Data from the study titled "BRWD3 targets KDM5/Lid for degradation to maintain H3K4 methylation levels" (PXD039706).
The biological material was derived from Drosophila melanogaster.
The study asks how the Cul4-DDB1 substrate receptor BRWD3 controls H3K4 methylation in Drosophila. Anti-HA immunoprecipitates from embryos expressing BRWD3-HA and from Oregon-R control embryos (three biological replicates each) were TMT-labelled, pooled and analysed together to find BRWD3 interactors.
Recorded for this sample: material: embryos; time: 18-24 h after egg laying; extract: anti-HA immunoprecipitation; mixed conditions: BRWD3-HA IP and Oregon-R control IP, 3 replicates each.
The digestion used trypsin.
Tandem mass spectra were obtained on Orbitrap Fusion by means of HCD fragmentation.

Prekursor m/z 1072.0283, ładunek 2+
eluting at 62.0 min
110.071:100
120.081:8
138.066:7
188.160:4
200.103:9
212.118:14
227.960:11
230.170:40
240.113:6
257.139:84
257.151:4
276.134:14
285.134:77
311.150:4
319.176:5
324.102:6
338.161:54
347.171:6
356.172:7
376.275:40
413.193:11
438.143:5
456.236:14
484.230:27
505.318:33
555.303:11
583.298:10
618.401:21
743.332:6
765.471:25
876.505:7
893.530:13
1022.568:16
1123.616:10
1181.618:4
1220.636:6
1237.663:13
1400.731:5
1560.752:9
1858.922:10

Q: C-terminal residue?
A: Lysine, written K.

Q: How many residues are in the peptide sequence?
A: 16 residues.

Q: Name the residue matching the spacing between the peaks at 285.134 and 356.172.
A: The distance between the peaks is 71.038, which fits the residue mass of alanine (A), 71.037.

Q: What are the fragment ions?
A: 376.275 [y1]; 505.318 [y2]; 618.401 [y3]; 765.471 [y4]; 893.530 [y5]; 1022.568 [y6]; 1123.616 [y7]; 1237.663 [y8]; 1400.731 [y9]; 1560.752 [y10]; 1858.922 [y14]; 285.134 [b2]; 356.172 [b3]; 413.193 [b4]; 484.230 [b5]; 583.298 [b6]; 743.332 [b7]; 876.505 [y5-NH3]; 1220.636 [y8-NH3]; 338.161 [b3-H2O]; 257.139 [a2]; 456.236 [a5]; 555.303 [a6]; 200.103 [int AGA]; 276.134 [int QF]; 324.102 [int C[Carbamidomethyl]Y]; 347.171 [int FAGA]; 438.143 [int C[Carbamidomethyl]YN]; 110.071 [immonium H]; 120.081 [immonium F]; 230.170 [intact tag]

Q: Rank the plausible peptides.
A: HFAGAVC[Carbamidomethyl]YNTEQFIEK[TMT6plex]
Conf.: 0.99

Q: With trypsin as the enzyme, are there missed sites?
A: Missed sites: 0.